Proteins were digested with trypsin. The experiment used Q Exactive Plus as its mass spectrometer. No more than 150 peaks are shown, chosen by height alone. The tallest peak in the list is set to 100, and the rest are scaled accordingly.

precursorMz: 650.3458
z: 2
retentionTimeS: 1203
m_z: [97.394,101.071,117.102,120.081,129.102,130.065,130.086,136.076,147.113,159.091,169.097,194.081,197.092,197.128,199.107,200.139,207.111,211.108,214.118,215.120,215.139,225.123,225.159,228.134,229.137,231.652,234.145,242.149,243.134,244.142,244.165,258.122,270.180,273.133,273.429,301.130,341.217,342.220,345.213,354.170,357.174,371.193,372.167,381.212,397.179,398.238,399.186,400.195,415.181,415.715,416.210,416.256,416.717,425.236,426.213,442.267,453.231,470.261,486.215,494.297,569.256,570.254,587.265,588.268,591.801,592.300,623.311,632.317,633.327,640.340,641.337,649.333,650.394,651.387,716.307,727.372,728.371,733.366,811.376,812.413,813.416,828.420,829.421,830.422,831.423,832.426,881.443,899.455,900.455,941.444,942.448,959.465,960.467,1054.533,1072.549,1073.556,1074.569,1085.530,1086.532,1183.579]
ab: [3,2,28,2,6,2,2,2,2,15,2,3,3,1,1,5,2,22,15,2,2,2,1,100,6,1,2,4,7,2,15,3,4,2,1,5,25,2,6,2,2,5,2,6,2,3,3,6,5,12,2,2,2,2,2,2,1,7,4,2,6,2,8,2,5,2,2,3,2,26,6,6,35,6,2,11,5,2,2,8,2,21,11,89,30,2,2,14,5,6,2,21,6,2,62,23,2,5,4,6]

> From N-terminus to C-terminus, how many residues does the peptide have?
It contains 12 residues.

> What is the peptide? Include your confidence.
VQLEPTTDATPK
Confidence in the match: secure, 99%

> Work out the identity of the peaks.
b2 (228.134), y8 (830.422), y10 (1072.549), y8 isotope (831.423), b3 (341.217), y10 isotope (1073.556), b2-NH3 (211.108), y9 (959.465), y2 (244.165), y8++ (415.715), y8-H2O (812.413), internal-PTTDAT (587.265), b4 (470.261), internal-LE (243.134), y1-H2O (129.102), y3 (345.213), y9 isotope (960.467), y11-NH3 (1183.579), b2 isotope (229.137), a2 (200.139), y11-H2O++ (591.801), internal-PTTD (415.181), internal-QLE (371.193), internal-QL (242.149), internal-PTTDA (486.215), y4-H2O (398.238), y6 (632.317), internal-LE-H2O (225.123), y7 (733.366), internal-PTTDAT isotope (588.268), internal-LE-CO (215.139), y10-H2O (1054.533), y1 (147.113), Imm-Q (101.071), y8-H2O isotope (813.416), a4 (442.267), y8 2nd isotope (832.426), b3 isotope (342.220), y11-H2O++ isotope (592.300), y1-NH3 (130.086), internal-PT (199.107), b4-NH3 (453.231)

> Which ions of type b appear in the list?
b2, b3 and b4.

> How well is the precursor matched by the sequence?
Theory gives m/z 650.3432; the error is then +4.0 ppm.

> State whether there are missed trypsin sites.
None.